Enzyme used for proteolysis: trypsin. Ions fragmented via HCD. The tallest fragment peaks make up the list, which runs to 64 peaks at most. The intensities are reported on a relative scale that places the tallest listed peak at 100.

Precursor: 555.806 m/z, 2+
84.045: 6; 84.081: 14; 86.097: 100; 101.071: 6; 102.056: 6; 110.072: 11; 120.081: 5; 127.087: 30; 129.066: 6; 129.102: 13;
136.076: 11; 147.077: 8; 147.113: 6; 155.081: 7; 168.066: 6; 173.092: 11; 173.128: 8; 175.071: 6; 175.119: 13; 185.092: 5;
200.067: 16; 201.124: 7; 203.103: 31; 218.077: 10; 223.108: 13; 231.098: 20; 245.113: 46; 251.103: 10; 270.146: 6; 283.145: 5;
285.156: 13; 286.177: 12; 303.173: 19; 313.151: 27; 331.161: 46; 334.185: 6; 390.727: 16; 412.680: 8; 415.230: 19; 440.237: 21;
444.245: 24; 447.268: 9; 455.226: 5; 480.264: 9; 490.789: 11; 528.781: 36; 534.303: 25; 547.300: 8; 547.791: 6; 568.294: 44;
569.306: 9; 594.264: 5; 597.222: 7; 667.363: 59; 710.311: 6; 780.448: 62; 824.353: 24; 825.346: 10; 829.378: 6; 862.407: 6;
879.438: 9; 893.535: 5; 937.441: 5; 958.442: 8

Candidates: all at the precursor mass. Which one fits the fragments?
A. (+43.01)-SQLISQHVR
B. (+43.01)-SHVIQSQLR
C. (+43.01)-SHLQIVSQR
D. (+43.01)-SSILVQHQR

D fits best. Totals of matched b and y ions: 2 for A, 3 for B, 3 for C and 13 for D.

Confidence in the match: 99%
Marked peaks:
m/z 175.119: y1
m/z 440.237: y3
m/z 568.294: y4
m/z 667.363: y5
m/z 334.185: y5(2+)
m/z 780.448: y6
m/z 390.727: y6(2+)
m/z 893.535: y7
m/z 447.268: y7(2+)
m/z 490.789: y8(2+)
m/z 218.077: b2
m/z 331.161: b3
m/z 444.245: b4
m/z 200.067: b2-H2O
m/z 313.151: b3-H2O
m/z 173.128: int(SI-CO)
m/z 201.124: int(SI)
m/z 84.045: immonium Q-NH3
m/z 86.097: immonium L/I
m/z 101.071: immonium Q
m/z 110.072: immonium H